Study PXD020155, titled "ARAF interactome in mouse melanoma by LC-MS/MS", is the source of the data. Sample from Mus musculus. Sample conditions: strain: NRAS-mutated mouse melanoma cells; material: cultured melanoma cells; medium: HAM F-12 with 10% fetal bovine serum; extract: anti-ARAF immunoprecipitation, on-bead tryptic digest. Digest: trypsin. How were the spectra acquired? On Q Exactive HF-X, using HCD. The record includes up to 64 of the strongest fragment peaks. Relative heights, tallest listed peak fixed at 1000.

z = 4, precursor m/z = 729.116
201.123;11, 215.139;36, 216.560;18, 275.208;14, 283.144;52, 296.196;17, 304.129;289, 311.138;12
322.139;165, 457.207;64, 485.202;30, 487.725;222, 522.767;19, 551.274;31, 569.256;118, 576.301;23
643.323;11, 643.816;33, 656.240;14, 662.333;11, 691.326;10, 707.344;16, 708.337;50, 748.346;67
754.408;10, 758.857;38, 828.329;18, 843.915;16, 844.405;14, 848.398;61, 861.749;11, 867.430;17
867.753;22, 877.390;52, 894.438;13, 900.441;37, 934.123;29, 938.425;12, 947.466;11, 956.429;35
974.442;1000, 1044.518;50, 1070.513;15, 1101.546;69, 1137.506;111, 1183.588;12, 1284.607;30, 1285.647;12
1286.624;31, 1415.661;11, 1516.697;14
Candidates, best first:
1. LTVENSPKQETGITEGQGPVGEEEEKK	very strong, 99%
Molecular formula: C122H201N33O49; Share of listed intensity explained: 19%; Organism: Mus musculus
Fragment ions:
b2+ 215.139
y2+ 275.208
b3-H2O+ 296.196
y9++ 522.767
y10++ 551.274
y12++ 643.816
y5+ 662.333
y13++ 708.337
y14++ 758.857
y16++ 843.915
y7+ 848.398
y17++ 894.438
y25+++ 900.441
y26+++ 934.123
y8+ 947.466
y9+ 1044.518
y10+ 1101.546
y12+ 1286.624
y13+ 1415.661
y14+ 1516.697
Another precursor seems to contribute: SSFYPEGDQETAK (2+, m/z 729.82): b3+ 322.139, b4+ 485.202, y5+ 576.301, y6+ 691.326, y7+ 748.346, y8+ 877.390, y9+ 974.442, y10+ 1137.506